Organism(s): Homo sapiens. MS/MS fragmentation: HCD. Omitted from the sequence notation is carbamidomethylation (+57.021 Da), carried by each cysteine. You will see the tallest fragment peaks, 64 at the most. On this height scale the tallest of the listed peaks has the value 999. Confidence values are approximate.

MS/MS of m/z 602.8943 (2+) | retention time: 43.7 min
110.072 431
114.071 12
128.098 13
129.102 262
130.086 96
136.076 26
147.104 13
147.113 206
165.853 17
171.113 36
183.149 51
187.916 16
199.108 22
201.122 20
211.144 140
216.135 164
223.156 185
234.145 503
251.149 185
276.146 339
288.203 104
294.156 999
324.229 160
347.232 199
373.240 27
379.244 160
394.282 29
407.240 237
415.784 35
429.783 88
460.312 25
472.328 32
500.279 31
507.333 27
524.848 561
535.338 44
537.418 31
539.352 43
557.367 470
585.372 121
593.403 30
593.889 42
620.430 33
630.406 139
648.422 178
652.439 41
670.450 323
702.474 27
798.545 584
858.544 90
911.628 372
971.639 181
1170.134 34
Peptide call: GVHIKLPLLSK, almost certain, 99%
PTMs: none | Formula: C57H101N15O13 | Explained intensity: 91% | Bond coverage: 9 of 10 | Taxon: Homo sapiens
Marked peaks:
147.113  y1
234.145  y2
347.232  y3
460.312  y4
557.367  y5
670.450  y6
798.545  y7
911.628  y8
524.848  y9^2+
294.156  b3
407.240  b4
535.338  b5
648.422  b6
373.240  b7^2+
429.783  b8^2+
971.639  b9
130.086  y1-NH3
216.135  y2-H2O
539.352  y5-H2O
652.439  y6-H2O
276.146  b3-H2O
630.406  b6-H2O
129.102  a2
379.244  a4
593.889  parent-H2O^2+
183.149  int. LP-CO
201.122  int. LS
211.144  int. LP
223.156  int. HI-CO
251.149  int. HI
324.229  int. LPL
110.072  imm. H